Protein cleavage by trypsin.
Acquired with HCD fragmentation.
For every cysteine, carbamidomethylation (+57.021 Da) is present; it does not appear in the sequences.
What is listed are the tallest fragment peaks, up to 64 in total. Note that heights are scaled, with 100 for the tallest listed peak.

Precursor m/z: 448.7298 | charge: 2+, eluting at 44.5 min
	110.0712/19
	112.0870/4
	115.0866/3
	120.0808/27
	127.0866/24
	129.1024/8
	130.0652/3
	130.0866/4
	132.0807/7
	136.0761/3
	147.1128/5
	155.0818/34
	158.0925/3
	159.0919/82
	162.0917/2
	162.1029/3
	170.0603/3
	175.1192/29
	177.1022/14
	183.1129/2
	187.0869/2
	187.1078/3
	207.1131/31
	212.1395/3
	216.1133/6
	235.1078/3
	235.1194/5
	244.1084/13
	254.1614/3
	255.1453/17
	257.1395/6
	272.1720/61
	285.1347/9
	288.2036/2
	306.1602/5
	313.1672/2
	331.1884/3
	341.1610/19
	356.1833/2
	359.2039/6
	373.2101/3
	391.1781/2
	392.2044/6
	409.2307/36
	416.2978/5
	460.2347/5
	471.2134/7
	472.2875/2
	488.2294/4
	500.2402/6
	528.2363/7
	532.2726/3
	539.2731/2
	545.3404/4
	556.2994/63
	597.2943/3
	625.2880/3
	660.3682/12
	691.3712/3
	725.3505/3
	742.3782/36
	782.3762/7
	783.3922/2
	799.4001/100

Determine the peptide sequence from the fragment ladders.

Converting the precursor at m/z 448.7298 (2+) to neutral mass gives 895.445 Da.

y series, reading in from the C-terminus, initial value water plus a proton (19.018):
y1 175.1192: +156.1014 = R
y2 272.1720: +97.0528 = P
y3 409.2307: +137.0587 = H
y4 556.2994: +147.0687 = F
y5 742.3782: +186.0788 = W
y6 799.4001: +57.0219 = G
Step from the final y ion to the whole peptide (MH+): 97.05 = P

b series, read from the N-terminus, starting from a proton (1.007):
b2 155.0818: +154.0745 = possibly G + P (order not shown)
b3 341.1610: +186.0792 = W
b4 488.2294: +147.0684 = F
b5 625.2880: +137.0586 = H
From the final b ion to the full peptide (MH+, water subtracted): 253.15 = possibly P + R (order not shown)

Spectrum assigned to PGWFHPR (calc. 895.445 Da).

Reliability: high
Explained peaks: 799.4001 (y6), 159.0919 (imm W), 556.2994 (y4), 272.1720 (y2), 409.2307 (y3), 742.3782 (y5), 155.0818 (b2), 175.1192 (y1), 120.0808 (imm F), 127.0866 (a2), 110.0712 (imm H), 341.1610 (b3), 255.1453 (y2-NH3), 244.1084 (internal-GW), 285.1347 (internal-FH), 528.2363 (internal-GWFH), 782.3762 (y6-NH3), 471.2134 (internal-WFH), 216.1133 (internal-GW-CO), 257.1395 (internal-FH-CO), 392.2044 (y3-NH3), 235.1194 (internal-HP), 460.2347 (a4), 488.2294 (b4), 112.0870 (imm R-NH3), 158.0925 (y1-NH3), 254.1614 (y2-H2O), 725.3505 (y5-NH3), 625.2880 (b5), 597.2943 (a5), 391.1781 (internal-GWF), 313.1672 (a3), 539.2731 (y4-NH3)